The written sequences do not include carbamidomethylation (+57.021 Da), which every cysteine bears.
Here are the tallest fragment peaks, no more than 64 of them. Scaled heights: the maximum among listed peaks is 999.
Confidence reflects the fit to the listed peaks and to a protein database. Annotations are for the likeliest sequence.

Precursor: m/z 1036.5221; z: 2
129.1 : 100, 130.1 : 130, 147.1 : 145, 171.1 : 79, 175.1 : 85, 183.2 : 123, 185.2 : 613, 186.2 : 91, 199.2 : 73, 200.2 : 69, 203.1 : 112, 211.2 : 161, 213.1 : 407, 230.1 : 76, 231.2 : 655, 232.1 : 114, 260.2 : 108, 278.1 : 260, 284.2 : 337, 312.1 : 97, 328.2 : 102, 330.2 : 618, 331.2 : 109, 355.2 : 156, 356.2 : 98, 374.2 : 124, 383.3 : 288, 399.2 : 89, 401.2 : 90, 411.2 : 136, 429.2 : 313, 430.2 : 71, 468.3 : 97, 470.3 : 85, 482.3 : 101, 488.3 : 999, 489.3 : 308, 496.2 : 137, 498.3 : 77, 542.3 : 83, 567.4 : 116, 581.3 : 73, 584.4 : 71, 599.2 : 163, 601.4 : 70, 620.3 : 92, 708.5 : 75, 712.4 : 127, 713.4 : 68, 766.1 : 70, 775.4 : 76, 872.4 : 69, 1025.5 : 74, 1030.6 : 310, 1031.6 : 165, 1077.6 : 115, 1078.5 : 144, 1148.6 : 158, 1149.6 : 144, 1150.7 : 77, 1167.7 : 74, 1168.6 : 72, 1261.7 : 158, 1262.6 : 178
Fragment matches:
y1-H2O: 129.1
y1-NH3: 130.1
y1: 147.1
a2: 203.1
b2-H2O: 213.1
b2: 231.2
y2: 260.2
b3-H2O: 312.1
b3: 330.2
y3: 374.2
a4: 401.2
b4-H2O: 411.2
b4: 429.2
b4 isotope: 430.2
b5: 542.3
y10++: 584.4
y5: 620.3
y12++: 708.5
y13++: 766.1
b9-NH3: 1025.5
y9: 1030.6
y9 isotope: 1031.6
y10: 1167.7
Peptide: TEVVIDFTHPDVVMDNLK (0.99)
PTMs: none
Elemental formula: C92H146N22O30S
Theoretical neutral mass: 2071.0296 Da
Error: +0.0 ppm
Cleavages seen: 11 of 17
Species: Mycolicibacterium smegmatis

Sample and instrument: In terms of species, the sample is from Mycolicibacterium smegmatis. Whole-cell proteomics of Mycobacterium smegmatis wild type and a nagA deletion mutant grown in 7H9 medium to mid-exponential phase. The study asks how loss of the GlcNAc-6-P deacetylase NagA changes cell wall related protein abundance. Sample conditions: material: whole cells; medium: Middlebrook 7H9; time: mid-exponential phase (OD600 0.8); genotype: nagA deletion mutant. Protease: trypsin. Measured on Orbitrap Fusion. The fragment scans are low resolution (about ±0.5 m/z).